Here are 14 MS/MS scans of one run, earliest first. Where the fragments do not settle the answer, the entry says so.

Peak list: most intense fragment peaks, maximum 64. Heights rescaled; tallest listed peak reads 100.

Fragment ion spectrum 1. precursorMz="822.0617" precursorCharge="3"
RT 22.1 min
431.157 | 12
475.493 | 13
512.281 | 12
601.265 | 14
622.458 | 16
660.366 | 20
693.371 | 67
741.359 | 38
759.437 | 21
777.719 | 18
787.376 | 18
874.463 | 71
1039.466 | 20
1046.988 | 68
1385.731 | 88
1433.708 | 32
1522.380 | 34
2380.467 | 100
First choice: DQKGGDEDYAPGTQKN(deam)VSGEVIR
Posterior probability: 0.90
Modified residues: deamidation on N16; Chemical formula: C102H162N30O41; Mass error: +4.8 ppm; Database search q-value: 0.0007; Precursor neutral mass: 2463.163 Da
Annotation: int(PGTQK) at 512.28, b6+ at 601.27, y6+ at 660.37, y13++ at 693.37, y7+ at 759.44, y8+ at 874.46, b20++ at 1039.47, y20++ at 1046.99, y13+ at 1385.73

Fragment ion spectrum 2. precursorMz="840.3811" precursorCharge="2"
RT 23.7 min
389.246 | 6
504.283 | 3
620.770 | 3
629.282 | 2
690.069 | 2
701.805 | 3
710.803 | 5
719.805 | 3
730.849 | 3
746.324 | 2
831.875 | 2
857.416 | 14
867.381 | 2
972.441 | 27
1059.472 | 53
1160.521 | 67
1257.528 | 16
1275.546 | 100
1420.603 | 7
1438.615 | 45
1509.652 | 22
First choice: GLAYDTSDD(-h2o)QQDITR
Posterior probability: 0.75
Alternative assignments: GLAYDTSDDQQD(-h2o)ITR (0.05)
The doubt is over which residue is modified.
Precursor neutral mass: 1678.748 Da
Annotation for the first candidate: y4+ at 504.28, y12-H2O++ at 710.80, y12++ at 719.81, y13-H2O++ at 746.32, parent-NH3++ at 831.88, y7+ at 857.42, y8+ at 972.44, y9+ at 1059.47, y10+ at 1160.52, y11-H2O+ at 1257.53, y11+ at 1275.55, y12-H2O+ at 1420.60, y12+ at 1438.62, y13+ at 1509.65

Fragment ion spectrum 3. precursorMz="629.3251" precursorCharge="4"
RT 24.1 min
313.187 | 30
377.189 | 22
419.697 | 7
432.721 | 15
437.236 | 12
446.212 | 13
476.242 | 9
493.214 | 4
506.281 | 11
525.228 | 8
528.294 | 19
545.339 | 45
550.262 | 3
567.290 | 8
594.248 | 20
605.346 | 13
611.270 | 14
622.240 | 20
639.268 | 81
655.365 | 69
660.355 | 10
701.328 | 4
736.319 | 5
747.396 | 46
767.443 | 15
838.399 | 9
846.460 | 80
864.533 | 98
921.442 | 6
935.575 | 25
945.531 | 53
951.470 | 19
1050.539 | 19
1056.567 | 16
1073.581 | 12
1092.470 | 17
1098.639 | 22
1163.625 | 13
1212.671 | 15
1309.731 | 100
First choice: C(pam)VHNNPQGGNLPNYAPHSAIVLK
Posterior probability: 0.35
Precursor neutral mass: 2513.271 Da
Annotation: b4+ at 525.23, int(PQGGNL) at 567.29, int(PHSAIV) at 605.35, a5+ at 611.27, b5-NH3+ at 622.24, b5+ at 639.27, y12++ at 655.37, b6+ at 736.32, y8+ at 864.53, y9+ at 935.58, b10+ at 1092.47, y10+ at 1098.64, y11+ at 1212.67, y12+ at 1309.73

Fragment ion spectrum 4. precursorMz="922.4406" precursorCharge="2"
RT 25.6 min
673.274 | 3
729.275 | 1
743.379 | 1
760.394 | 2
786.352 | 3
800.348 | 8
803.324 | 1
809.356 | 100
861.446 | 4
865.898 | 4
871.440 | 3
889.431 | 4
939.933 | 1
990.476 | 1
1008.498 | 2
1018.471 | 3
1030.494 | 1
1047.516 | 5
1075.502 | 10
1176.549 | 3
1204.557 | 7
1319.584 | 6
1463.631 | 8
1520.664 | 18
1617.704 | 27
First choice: ILPGGSDEGET(fo)SIEQAGR
Posterior probability: 0.75
Alternative assignments: ILPGGSDEGETS(fo)IEQAGR (0.05)
The doubt is over which residue is modified.
Precursor neutral mass: 1842.867 Da
Annotation for the first candidate: y7-NH3+ at 743.38, y7+ at 760.39, y16-H2O++ at 800.35, y16++ at 809.36, y17++ at 865.90, y8-H2O+ at 871.44, y8+ at 889.43, y9+ at 1018.47, y10+ at 1075.50, y11+ at 1204.56, y12+ at 1319.58, y14+ at 1463.63, y15+ at 1520.66, y16+ at 1617.70

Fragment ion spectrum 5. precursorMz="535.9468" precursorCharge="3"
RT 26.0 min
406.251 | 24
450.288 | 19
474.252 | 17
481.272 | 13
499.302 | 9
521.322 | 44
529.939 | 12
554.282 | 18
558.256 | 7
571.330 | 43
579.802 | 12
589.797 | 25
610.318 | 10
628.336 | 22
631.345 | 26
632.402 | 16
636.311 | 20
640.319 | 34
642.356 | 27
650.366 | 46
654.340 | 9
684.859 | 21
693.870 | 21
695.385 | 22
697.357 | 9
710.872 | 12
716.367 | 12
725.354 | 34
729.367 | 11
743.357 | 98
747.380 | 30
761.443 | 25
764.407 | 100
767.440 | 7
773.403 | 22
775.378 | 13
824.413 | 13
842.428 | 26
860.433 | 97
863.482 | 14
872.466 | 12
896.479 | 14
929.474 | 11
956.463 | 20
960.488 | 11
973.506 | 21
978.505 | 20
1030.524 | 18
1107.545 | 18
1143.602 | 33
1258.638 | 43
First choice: (fo)-KGLTAEDVNEAFRK
Posterior probability: 0.80
Precursor neutral mass: 1604.819 Da
Annotation: y3+ at 450.29, b5-H2O+ at 481.27, y4+ at 521.32, parent-H2O+++ at 529.94, y9++ at 554.28, y10++ at 589.80, b6-H2O+ at 610.32, b6+ at 628.34, y11++ at 640.32, y5+ at 650.37, y13-H2O++ at 716.37, b7-H2O+ at 725.35, b7+ at 743.36, y6-NH3+ at 747.38, y6+ at 764.41, b8-H2O+ at 824.41, b8+ at 842.43, y7+ at 863.48, b9+ at 956.46, y8-H2O+ at 960.49, y8+ at 978.51, y9+ at 1107.55

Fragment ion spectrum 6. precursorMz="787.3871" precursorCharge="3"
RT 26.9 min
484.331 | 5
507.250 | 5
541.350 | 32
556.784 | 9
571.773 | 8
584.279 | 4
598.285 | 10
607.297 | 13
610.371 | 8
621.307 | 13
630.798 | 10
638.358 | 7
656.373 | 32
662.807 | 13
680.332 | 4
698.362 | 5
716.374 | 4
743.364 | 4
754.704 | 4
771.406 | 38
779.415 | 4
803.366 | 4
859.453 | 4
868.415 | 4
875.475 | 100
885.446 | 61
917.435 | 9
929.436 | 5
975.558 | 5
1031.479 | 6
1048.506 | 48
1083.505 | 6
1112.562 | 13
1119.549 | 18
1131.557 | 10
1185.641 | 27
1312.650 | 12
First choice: VPEALKNSTGDEAYNDN(deam)GLVPR
Posterior probability: 0.90
Modified residues: deamidation on N17; Chemical formula: C100H158N28O38; Mass error: +4.4 ppm; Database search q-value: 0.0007; Precursor neutral mass: 2359.139 Da
Annotation: y4+ at 484.33, y5+ at 541.35, b11++ at 556.78, b12++ at 621.31, y6+ at 656.37, y7+ at 771.41, y8-NH3+ at 868.42, y8+ at 885.45, y9-NH3+ at 1031.48, y9+ at 1048.51, b11+ at 1112.56, y10+ at 1119.55, b13+ at 1312.65

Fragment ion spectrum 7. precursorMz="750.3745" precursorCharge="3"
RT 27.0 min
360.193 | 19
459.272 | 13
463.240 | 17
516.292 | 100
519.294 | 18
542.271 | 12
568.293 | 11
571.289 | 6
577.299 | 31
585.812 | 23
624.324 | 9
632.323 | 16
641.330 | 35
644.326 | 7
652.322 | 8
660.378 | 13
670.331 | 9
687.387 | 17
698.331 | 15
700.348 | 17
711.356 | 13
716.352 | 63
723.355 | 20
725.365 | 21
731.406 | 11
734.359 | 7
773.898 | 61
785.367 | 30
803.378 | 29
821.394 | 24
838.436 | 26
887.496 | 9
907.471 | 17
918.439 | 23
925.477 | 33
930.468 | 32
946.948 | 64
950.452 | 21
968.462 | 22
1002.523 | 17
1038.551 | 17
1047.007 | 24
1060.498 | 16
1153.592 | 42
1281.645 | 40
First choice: LTGKHETASIDQFSW(diox)GVANR
Posterior probability: 0.90
Modified residues: dioxidation on W15; Chemical formula: C97H149N29O33; Mass error: +6.4 ppm; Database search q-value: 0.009; Precursor neutral mass: 2248.102 Da
Annotation: y4+ at 459.27, b9++ at 463.24, y5+ at 516.29, b11-H2O++ at 568.29, b11++ at 577.30, b12-H2O++ at 632.32, b12++ at 641.33, y6+ at 734.36, y7-H2O+ at 803.38, y7+ at 821.39, b8+ at 838.44, b9-H2O+ at 907.47, b9+ at 925.48, y8-H2O+ at 950.45, y8+ at 968.46, b10+ at 1038.55, b11+ at 1153.59, b12+ at 1281.65

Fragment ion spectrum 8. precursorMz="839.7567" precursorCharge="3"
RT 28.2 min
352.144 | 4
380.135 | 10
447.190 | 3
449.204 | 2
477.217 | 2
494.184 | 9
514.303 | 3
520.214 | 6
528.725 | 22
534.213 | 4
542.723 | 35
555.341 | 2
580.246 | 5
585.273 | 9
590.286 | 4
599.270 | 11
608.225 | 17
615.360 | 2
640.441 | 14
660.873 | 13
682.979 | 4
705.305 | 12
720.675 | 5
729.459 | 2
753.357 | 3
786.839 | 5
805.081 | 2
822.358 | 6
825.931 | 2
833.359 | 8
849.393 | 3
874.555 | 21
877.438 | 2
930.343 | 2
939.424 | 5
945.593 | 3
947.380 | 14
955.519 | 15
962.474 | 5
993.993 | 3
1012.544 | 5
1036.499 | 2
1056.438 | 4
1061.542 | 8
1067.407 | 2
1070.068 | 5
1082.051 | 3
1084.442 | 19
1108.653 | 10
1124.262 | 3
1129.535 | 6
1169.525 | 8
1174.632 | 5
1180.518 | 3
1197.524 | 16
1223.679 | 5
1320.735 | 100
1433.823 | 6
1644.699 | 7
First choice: C(pyrocam)VHNNPQGGHLPDYAPHPAIVLK
Posterior probability: 0.70
Precursor neutral mass: 2516.248 Da
Annotation: a3+ at 352.14, b3+ at 380.14, int(PDYA) at 447.19, b4+ at 494.18, b10-NH3++ at 534.21, b10++ at 542.72, b11++ at 599.27, b5+ at 608.23, int(PHPAIV) at 615.36, y6+ at 640.44, y12++ at 660.87, b13++ at 705.31, b14++ at 786.84, b15++ at 822.36, y8+ at 874.56, b17++ at 939.42, y9+ at 945.59, b9+ at 947.38, y18++ at 955.52, y19++ at 1012.54, b10-NH3+ at 1067.41, b10+ at 1084.44, y10+ at 1108.65, b21++ at 1129.54, a11+ at 1169.53, b11+ at 1197.52, y11+ at 1223.68, y12+ at 1320.74, y13+ at 1433.82

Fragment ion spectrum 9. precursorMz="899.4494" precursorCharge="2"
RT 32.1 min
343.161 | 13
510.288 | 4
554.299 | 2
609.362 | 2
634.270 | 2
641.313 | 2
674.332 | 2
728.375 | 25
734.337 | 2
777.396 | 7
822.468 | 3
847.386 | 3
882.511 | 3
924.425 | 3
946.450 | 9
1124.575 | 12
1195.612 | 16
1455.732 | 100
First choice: NEVPYAC(pam)QVNVLSYK
Posterior probability: 0.40
Precursor neutral mass: 1796.884 Da
Annotation: b3+ at 343.16, y4+ at 510.29, y5+ at 609.36, y12++ at 728.38, y7+ at 822.47, y9+ at 1124.58, y10+ at 1195.61, y12+ at 1455.73

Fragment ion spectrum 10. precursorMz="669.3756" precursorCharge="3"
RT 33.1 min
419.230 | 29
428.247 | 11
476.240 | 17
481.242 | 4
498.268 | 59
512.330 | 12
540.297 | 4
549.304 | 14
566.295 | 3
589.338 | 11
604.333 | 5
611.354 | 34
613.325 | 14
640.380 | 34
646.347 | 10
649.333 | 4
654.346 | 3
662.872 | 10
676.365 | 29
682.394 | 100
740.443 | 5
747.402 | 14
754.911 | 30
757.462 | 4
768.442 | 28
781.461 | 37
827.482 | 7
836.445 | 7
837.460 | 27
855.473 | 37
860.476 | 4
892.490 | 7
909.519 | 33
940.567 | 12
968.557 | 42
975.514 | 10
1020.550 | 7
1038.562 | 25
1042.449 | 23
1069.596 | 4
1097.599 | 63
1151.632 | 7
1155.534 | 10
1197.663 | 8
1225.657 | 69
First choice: RLELQQSLEQVALPEPR
Posterior probability: 0.99
Modified residues: none; Chemical formula: C87H148N26O28; Mass error: +4.6 ppm; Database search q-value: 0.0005; Precursor neutral mass: 2005.105 Da
Annotation: b7-H2O++ at 419.23, y4-NH3+ at 481.24, y4+ at 498.27, b9-H2O++ at 540.30, b9++ at 549.30, b10-H2O++ at 604.33, y5+ at 611.35, b5+ at 640.38, b11++ at 662.87, y6+ at 682.39, a6+ at 740.44, b6+ at 768.44, y7+ at 781.46, a7+ at 827.48, b7-H2O+ at 837.46, b7+ at 855.47, y8-NH3+ at 892.49, y8+ at 909.52, a8+ at 940.57, b8+ at 968.56, y9-H2O+ at 1020.55, y9+ at 1038.56, b9+ at 1097.60, a10+ at 1197.66, b10+ at 1225.66

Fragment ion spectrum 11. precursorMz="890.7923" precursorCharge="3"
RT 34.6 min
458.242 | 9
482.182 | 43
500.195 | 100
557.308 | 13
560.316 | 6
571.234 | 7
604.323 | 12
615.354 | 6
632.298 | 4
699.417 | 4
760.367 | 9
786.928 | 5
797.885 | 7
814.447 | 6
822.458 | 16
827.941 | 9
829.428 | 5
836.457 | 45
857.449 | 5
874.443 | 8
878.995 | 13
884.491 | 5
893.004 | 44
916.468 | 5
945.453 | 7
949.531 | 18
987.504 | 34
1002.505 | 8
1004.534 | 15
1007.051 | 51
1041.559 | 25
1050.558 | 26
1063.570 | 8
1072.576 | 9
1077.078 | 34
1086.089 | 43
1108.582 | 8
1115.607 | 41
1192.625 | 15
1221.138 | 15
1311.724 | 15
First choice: IGYGGRPQSAKPVFNVILDSAPDGPD
Posterior probability: 0.99
Modified residues: none; Chemical formula: C119H184N32O38; Mass error: +3.8 ppm; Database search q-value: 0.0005; Precursor neutral mass: 2669.355 Da
Annotation: int(PVFN) at 458.24, y5-H2O+ at 482.18, y5+ at 500.20, int(PVFNV) at 557.31, y6+ at 571.23, b6+ at 604.32, b15++ at 786.93, b16-NH3++ at 827.94, b8+ at 829.43, b16++ at 836.46, b17-NH3++ at 884.49, b17++ at 893.00, b9+ at 916.47, b18++ at 949.53, b10+ at 987.50, b19++ at 1007.05, b20-H2O++ at 1041.56, b20++ at 1050.56, b21-H2O++ at 1077.08, b21++ at 1086.09, b11+ at 1115.61, b13+ at 1311.72

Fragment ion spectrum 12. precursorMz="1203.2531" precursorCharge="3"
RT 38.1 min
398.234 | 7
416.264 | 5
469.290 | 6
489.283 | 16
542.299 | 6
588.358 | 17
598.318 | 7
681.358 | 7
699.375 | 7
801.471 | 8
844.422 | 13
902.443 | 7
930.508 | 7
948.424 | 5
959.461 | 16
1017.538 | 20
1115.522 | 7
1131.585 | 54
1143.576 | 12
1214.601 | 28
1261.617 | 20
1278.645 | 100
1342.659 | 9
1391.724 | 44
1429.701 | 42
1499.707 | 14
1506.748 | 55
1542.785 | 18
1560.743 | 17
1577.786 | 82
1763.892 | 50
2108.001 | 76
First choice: GNIKENTN(deam)GNATANVNGTASVADIFNSENVVNLSR at M+2
Posterior probability: 0.35
Alternative assignments: GNIKENTNGNATAN(deam)VNGTASVADIFNSENVVNLSR at M+2 (0.20); GNIKENTNGNATANVN(deam)GTASVADIFNSENVVNLSR at M+2 (0.15); GNIKENTNGN(deam)ATANVNGTASVADIFNSENVVNLSR at M+2 (0.05)
Precursor neutral mass: 3606.737 Da (M+2 peak)
Annotation for the first candidate: y4+ at 489.28, b5+ at 542.30, y7+ at 801.47, y8+ at 930.51, y9+ at 1017.54, y10+ at 1131.59, y11-NH3+ at 1261.62, y11+ at 1278.65, y12+ at 1391.72, b15+ at 1499.71, y13+ at 1506.75, y14-NH3+ at 1560.74, y14+ at 1577.79, y16+ at 1763.89

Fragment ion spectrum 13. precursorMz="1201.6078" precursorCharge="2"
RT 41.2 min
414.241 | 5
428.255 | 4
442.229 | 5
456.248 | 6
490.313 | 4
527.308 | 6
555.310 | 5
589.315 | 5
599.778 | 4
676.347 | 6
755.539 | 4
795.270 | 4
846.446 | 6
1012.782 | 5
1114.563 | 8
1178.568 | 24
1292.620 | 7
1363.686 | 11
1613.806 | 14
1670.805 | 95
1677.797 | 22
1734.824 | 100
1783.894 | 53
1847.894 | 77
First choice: VEGVGIIGGEEAINW(diox)GLSGPM(ox)LR
Posterior probability: 0.40
Precursor neutral mass: 2401.201 Da
Annotation: b5+ at 442.23, b6+ at 555.31, y5+ at 589.32, y6+ at 676.35, y8+ at 846.45, y10-CH4SO+ at 1114.56, y10+ at 1178.57, b16+ at 1613.81, y15+ at 1677.80, y16+ at 1734.82, y17-CH4SO+ at 1783.89, y17+ at 1847.89

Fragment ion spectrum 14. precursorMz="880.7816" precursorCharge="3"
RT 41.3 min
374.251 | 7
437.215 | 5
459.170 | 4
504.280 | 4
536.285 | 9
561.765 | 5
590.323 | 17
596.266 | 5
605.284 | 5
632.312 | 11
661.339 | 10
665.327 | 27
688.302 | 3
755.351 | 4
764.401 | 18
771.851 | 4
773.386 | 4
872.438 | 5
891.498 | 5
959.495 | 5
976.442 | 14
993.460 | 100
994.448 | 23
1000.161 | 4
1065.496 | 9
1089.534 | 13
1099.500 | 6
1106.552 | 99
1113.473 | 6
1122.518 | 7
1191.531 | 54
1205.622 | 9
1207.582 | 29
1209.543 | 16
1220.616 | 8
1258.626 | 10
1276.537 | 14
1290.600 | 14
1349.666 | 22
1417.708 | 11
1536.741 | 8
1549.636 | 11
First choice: LLPPGGQVEVDDAGSVINW(diox)ASENLK
Posterior probability: 0.40
Precursor neutral mass: 2639.323 Da
Annotation: int(PPGGQ) at 437.22, int(PPGGQV) at 536.29, y5+ at 590.32, y6+ at 661.34, b9+ at 891.50, y8-NH3+ at 976.44, y8+ at 993.46, y9-NH3+ at 1089.53, y9+ at 1106.55, y10+ at 1205.62, y23++ at 1207.58, b12+ at 1220.62, y12+ at 1349.67, b15-H2O+ at 1417.71

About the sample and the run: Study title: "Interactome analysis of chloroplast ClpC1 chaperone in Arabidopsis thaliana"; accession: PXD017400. The sample analysed here came from Arabidopsis thaliana. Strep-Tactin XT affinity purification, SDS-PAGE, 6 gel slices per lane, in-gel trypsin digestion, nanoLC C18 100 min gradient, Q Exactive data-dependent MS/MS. The sample: material: rosette leaf, StrepTactin affinity eluate. Proteolysis was carried out with trypsin. Data acquired on Q Exactive.